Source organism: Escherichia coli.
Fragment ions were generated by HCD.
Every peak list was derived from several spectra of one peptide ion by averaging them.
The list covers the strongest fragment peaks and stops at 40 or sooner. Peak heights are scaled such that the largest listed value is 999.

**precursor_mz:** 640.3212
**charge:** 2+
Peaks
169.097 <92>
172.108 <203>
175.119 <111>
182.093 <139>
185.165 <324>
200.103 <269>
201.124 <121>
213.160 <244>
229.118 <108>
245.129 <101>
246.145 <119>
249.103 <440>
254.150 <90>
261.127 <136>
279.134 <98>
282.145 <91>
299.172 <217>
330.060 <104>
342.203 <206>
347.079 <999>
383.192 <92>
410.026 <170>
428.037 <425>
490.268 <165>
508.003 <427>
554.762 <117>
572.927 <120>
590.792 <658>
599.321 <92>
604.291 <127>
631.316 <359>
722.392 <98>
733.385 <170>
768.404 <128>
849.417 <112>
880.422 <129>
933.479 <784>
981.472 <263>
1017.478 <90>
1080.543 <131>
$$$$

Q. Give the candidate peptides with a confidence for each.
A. QAVTM(+15.99)DKPFLN
Confidence: 0.99

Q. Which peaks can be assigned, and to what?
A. 246.145 (y2 +LN) | 490.268 (y4 +PF) | 733.385 (y6 +DK) | 880.422 (y7 +M(+15.99)) | 981.472 (y8 +T) | 1080.543 (y9 +V) | 200.103 (b2 +QA) | 299.172 (b3 +V) | 229.118 (y2-NH3) | 182.093 (b2-H2O) | 282.145 (b3-NH3) | 383.192 (b4-NH3) | 1017.478 (b9-NH3) | 172.108 (a2) | 631.316 (p-H2O++)

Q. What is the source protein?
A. Malate synthase A (aceB, P08997), residues 299 to 309.